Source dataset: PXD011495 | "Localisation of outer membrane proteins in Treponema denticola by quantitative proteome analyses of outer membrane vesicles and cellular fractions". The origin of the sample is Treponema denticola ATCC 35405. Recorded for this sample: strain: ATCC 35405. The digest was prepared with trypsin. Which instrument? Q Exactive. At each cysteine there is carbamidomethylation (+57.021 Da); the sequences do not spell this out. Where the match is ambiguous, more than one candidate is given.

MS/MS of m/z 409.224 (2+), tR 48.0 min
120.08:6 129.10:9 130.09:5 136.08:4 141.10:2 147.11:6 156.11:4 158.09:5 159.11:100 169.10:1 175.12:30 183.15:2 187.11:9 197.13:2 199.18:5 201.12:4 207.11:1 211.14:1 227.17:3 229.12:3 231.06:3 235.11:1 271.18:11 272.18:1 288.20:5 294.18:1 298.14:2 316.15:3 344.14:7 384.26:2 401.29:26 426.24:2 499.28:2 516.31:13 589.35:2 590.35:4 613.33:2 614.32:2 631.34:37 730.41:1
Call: SVDDILR
Probability correct: 0.99
Modified residues: none; Theoretical neutral mass: 816.4341 Da; Share of listed intensity explained: 83%; Protein match: Trypsin domain/PDZ domain protein (TDE_2300, Q73KB9); Measured neutral mass: 816.433 Da
Matched peaks: 158.09: y1-NH3, 159.11: a2, 169.10: b2-H2O, 175.12: y1, 187.11: b2, 199.18: IL-CO internal, 201.12: DI-CO internal, 227.17: IL internal, 229.12: DI internal, 231.06: DD internal, 271.18: y2-NH3, 288.20: y2, 344.14: DDI internal, 384.26: y3-NH3, 401.29: y3, 499.28: y4-NH3, 516.31: y4, 613.33: y5-H2O, 614.32: y5-NH3, 631.34: y5, 730.41: y6